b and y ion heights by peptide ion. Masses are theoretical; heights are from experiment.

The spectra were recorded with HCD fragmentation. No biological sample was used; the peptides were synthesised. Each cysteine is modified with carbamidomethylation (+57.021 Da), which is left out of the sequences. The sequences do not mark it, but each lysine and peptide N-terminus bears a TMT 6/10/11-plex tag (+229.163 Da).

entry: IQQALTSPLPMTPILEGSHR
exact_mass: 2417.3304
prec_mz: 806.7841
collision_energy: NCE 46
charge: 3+
masses: [175.119, 312.178, 343.254, 399.210, 456.231, 471.313, 585.274, 599.371, 670.409, 698.358, 783.493, 811.442, 884.540, 908.495, 971.572, 974.520, 1009.543, 1140.583, 1237.636]
heights: [48, 7, 49, 3, 26, 51, 11, 81, 100, 19, 29, 7, 14, 34, 9, 2, 6, 4, 14]
ann: ["y1", "y2", "b1", "y3", "y4", "b2", "y5", "b3", "b4", "y6", "b5", "y7", "b6", "y8", "b7", "y18++", "y9", "y10", "y11"]

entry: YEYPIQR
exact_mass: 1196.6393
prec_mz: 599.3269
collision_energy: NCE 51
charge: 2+
masses: [175.119, 303.178, 393.234, 416.262, 513.314, 522.276, 676.378, 685.339, 782.392]
heights: [43, 6, 36, 1, 8, 100, 6, 23, 2]
ann: ["y1", "y2", "b1", "y3", "y4", "b2", "y5", "b3", "b4"]

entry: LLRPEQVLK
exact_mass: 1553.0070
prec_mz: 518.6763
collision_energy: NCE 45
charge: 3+
masses: [306.723, 343.254, 376.276, 419.771, 456.338, 471.795, 483.800, 489.360, 533.335, 549.845, 588.428, 589.877, 606.387, 612.439, 716.487, 838.535, 845.529, 942.582, 966.593, 1065.662, 1178.746]
heights: [7, 87, 98, 34, 55, 2, 27, 100, 17, 4, 37, 8, 8, 8, 18, 16, 8, 30, 12, 6, 4]
ann: ["b3++", "b1", "y1", "b5++", "b2", "y6++", "b6++", "y2", "b7++", "y7++", "y3", "b8++", "y8++", "b3", "y4", "b5", "y5", "y6", "b6", "b7", "b8"]

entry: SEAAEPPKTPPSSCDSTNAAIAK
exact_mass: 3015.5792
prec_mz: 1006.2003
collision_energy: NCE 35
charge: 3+
masses: [317.202, 376.276, 446.245, 447.313, 517.282, 560.314, 560.397, 588.319, 631.434, 634.866, 685.390, 702.471, 717.362, 775.888, 782.443, 814.414, 816.514, 824.414, 825.959, 869.475, 917.562, 1004.594, 1050.520, 1053.567, 1101.043, 1102.093, 1119.621, 1150.620, 1158.065, 1193.583, 1215.141, 1229.102, 1268.725, 1279.651, 1286.178, 1366.683, 1369.773, 1453.715, 1550.768, 1647.821, 1748.869]
heights: [10, 34, 24, 40, 27, 5, 20, 37, 21, 29, 38, 11, 100, 3, 3, 11, 9, 32, 6, 2, 6, 22, 2, 3, 3, 6, 5, 25, 5, 4, 2, 4, 8, 5, 3, 5, 12, 6, 9, 32, 4]
ann: ["b1", "y1", "b2", "y2", "b3", "y9++", "y3", "b4", "y4", "b8++", "b9++", "y5", "b5", "y13++", "b11++", "b6", "y6", "y14++", "b12++", "b13++", "y7", "y8", "b16++", "y16++", "b17++", "y17++", "y9", "y18++", "b18++", "b19++", "y19++", "b20++", "b8", "y10", "y21++", "y11", "b9", "y12", "y13", "y14", "y15"]

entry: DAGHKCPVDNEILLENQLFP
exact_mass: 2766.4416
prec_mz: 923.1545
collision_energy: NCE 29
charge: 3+
masses: [116.071, 263.139, 345.197, 484.290, 564.305, 662.366, 719.879, 776.901, 841.422, 897.964, 954.506, 1011.048, 1075.569, 1132.591, 1196.620, 1253.162]
heights: [20, 31, 13, 7, 9, 13, 42, 11, 47, 84, 100, 51, 35, 31, 35, 15]
ann: ["y1", "y2", "b1", "b5++", "b6++", "b8++", "b9++", "b10++", "b11++", "b12++", "b13++", "b14++", "b15++", "b16++", "b17++", "b18++"]

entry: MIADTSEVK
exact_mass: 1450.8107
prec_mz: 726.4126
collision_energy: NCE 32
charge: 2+
masses: [361.211, 376.276, 474.295, 475.344, 545.332, 604.387, 660.359, 691.419, 761.406, 792.466, 848.439, 907.493, 977.481, 978.531, 1076.550, 1091.615]
heights: [89, 68, 52, 43, 32, 16, 100, 28, 18, 91, 12, 39, 54, 80, 30, 57]
ann: ["b1", "y1", "b2", "y2", "b3", "y3", "b4", "y4", "b5", "y5", "b6", "y6", "b7", "y7", "b8", "y8"]

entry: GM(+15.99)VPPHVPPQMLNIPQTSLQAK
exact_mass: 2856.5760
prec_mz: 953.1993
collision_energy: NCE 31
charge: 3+
masses: [376.276, 432.734, 434.227, 447.313, 482.268, 533.295, 551.327, 575.371, 607.869, 643.350, 688.456, 708.870, 765.412, 775.488, 822.434, 864.460, 876.535, 878.976, 948.035, 963.528, 1004.594, 1101.646, 1214.731, 1328.774, 1441.858]
heights: [10, 10, 2, 8, 6, 14, 6, 8, 2, 2, 4, 4, 6, 8, 22, 27, 10, 14, 43, 43, 4, 100, 8, 8, 4]
ann: ["y1", "b6++", "b2", "y2", "b7++", "b3", "y8++", "y3", "y9++", "b10++", "y4", "b11++", "b12++", "y5", "b13++", "b6", "y6", "b14++", "y15++", "b7", "y7", "y8", "y9", "y10", "y11"]

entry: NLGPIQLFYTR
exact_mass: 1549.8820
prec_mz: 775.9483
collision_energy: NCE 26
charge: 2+
masses: [175.119, 276.167, 344.213, 439.230, 457.297, 514.319, 586.298, 699.382, 724.456, 827.441, 852.514, 965.598, 1037.578, 1094.599, 1112.667, 1207.683, 1275.730, 1376.778]
heights: [43, 10, 83, 12, 94, 53, 10, 13, 23, 15, 34, 31, 43, 100, 33, 44, 15, 21]
ann: ["y1", "y2", "b1", "y3", "b2", "b3", "y4", "y5", "b5", "y6", "b6", "b7", "y8", "y9", "b8", "y10", "b9", "b10"]